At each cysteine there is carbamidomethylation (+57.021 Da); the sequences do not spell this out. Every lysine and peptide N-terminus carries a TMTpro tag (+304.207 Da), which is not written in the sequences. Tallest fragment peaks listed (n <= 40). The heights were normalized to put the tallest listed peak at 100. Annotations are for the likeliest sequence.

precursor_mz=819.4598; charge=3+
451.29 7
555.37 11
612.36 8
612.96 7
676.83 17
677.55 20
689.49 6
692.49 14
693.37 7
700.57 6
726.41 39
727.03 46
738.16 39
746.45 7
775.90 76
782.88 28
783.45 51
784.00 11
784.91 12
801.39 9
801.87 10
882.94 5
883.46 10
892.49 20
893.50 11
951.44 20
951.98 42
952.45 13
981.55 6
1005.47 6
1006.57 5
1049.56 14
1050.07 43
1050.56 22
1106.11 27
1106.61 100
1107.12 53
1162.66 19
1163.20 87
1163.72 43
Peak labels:
555.37  y5
692.49  y6
892.49  y8
1005.47  y9
981.55  b6
612.36  b8++
676.83  b9++
726.41  b10++
782.88  b11++
883.46  b13++
951.98  b14++
1050.07  b16++
1106.61  b17++
1162.66  b18++
693.37  y6 isotope
893.50  y8 isotope
Likeliest peptide: TVVYDVLEEVIAEHPVLLN (90%)
Modifications: only the fixed ones | Theoretical neutral mass: 2455.3535 Da | Bonds covered: 10 of 18 | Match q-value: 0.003 | Organism: Streptomyces formicae | Residues the ladder does not order: T1-V6, L7-E8, A12-E13, P15-V16

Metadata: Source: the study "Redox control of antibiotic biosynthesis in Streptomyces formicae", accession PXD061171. Sample from Streptomyces formicae. The sample: material: whole-cell biomass; medium: SFM agar; time: 5 days growth. Cleaved with trypsin. Spectra were recorded on Orbitrap Eclipse using CID fragmentation. MS2 resolution: low (0.5 m/z tolerance).